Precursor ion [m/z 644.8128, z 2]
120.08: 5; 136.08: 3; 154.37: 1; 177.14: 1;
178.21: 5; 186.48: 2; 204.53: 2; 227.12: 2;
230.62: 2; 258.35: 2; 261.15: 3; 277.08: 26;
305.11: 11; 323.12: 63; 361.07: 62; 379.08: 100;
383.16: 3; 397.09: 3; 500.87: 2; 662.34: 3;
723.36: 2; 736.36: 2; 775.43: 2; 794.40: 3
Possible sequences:
  [-17.0265]-QEAAMLLSTDAR, 0.90
Mods: cyclisation to pyroglutamate on the N-terminus; Formula: C53H89N15O20S; Monoisotopic mass: 1287.6129 Da; Matched intensity: 3%; Bonds covered: 3 of 11; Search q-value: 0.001; Precursor neutral mass: 1287.611 Da
Peak annotations:
mz,ion
383.16,b4
662.34,y6
775.43,y7

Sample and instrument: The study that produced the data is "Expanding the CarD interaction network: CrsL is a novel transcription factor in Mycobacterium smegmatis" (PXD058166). This sample is of Mycolicibacterium smegmatis origin. Anti-FLAG M2 resin immunoprecipitation from lysates, elution with 3x FLAG peptide, tryptic digestion; nanoLC on Acclaim PepMap100 50 cm column coupled to Orbitrap Fusion Lumos, label-free. Sample conditions: material: cells; genotype: ApeB-FLAG; treatment: anhydrotetracycline induction; dose: 10 ng/mL anhydrotetracycline; time: exponential phase (6 h); medium: Middlebrook 7H9 with 0.2% glycerol and 0.05% Tween 80; extract: anti-FLAG immunoprecipitation eluate. The digesting enzyme was trypsin. Acquired on Orbitrap Fusion Lumos with HCD.